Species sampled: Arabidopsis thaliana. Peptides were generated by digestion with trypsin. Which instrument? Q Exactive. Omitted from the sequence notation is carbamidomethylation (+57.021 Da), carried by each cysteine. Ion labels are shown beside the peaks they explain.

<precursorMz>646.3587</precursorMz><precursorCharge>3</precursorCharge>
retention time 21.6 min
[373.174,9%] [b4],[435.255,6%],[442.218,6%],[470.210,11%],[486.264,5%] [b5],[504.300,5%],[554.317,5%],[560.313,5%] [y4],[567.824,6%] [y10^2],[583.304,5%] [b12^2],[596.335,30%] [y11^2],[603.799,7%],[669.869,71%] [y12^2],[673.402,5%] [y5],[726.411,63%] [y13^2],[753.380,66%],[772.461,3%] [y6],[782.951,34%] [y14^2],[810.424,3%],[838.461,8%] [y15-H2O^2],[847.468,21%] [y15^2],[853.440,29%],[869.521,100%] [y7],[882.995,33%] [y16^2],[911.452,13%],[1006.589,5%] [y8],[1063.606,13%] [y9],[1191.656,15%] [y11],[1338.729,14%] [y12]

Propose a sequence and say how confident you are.
ATAELLFGAGHPVIKEQR
Match confidence: very high

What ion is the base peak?
The peak at m/z 869.521 belongs to y7, i.e. the last 7 residues (PVIKEQR), charge 1+.

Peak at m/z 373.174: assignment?
You are looking at b4 at m/z 373.174, which corresponds to the first 4 residues (ATAE), charge 1+.